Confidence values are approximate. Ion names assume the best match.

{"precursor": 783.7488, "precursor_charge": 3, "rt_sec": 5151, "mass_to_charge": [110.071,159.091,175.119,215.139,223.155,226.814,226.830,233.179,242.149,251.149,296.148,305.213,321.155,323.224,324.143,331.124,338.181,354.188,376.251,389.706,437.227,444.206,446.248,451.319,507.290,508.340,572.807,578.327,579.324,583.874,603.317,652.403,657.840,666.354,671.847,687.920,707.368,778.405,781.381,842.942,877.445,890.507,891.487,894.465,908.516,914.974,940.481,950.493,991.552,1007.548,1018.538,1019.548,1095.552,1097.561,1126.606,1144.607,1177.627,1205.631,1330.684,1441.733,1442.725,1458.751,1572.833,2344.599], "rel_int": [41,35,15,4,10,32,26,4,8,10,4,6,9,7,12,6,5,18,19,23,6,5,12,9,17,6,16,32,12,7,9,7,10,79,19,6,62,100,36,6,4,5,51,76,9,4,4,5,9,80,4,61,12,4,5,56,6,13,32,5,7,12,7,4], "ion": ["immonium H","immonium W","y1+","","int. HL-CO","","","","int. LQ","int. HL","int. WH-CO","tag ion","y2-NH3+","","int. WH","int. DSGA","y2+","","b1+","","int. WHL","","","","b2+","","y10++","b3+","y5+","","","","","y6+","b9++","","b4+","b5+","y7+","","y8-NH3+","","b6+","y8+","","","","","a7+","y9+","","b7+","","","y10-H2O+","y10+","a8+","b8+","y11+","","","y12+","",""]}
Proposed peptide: (tmtpro)-AMAEALQWHLLDSGAIYR [99%]
Modifications: a TMTpro tag on the N-terminus
Monoisotopic mass: 2348.2272 Da
Explained intensity: 79%
Bonds covered: 15 of 17
Neutral mass: 2348.225 Da
Order taken from the database: G14-I16

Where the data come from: The peptides result from digestion with trypsin. MS/MS acquired on Orbitrap Fusion Lumos.